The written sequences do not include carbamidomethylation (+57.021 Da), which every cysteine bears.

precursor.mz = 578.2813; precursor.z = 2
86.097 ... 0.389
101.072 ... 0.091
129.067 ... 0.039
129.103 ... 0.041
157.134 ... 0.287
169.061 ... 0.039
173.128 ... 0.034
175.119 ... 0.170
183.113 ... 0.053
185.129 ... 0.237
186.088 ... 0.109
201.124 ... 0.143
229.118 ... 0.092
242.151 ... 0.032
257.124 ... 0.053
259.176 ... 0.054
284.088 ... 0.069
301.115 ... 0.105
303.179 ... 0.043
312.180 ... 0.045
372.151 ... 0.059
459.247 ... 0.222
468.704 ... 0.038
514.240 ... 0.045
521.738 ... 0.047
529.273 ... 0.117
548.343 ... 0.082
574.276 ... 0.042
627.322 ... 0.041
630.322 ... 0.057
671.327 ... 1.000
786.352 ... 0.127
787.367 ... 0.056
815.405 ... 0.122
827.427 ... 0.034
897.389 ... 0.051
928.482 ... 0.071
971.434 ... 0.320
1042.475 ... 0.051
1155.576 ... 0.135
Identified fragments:
mz,ion
86.10,immonium L/I
101.07,immonium Q
129.07,int. AG
157.13,a2
175.12,y1
185.13,b2
186.09,int. GQ
242.15,b3
257.12,int. AGQ
301.12,int. GQD
312.18,y2
372.15,int. AGQD
459.25,y3
521.74,y9^2+
574.28,y4
671.33,y5
786.35,y6
897.39,y7-NH3
971.43,y8
1042.48,y9
Best hit: LAGQDPDFHR
Est. probability: 0.99
Mods: none; Monoisotopic mass: 1154.5469 Da; Error: +1.0 ppm; Share of listed intensity explained: 72%; Cleavages seen: 9 of 9; Source protein: Catalase (SMACR_04557, A0A8S8ZIV8); Position in protein: 303-312; Protein's organism: Sordaria macrospora; Order not shown by the fragments: none

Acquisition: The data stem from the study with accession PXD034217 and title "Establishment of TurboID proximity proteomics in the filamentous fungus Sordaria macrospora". Species of origin: Sordaria macrospora. Experimental condition: material: mycelium; medium: Sordaria Westergaard's medium with 50 nM biotin and 40 mg/L arginine; time: 4 days growth; treatment: biotin boost 10 µM, 30 min; extract: biotin affinity purification (Strep-Tactin). The digest was prepared with trypsin. Spectrometer: Q Exactive HF. Charge deconvolution was applied to those fragments whose charge was readable.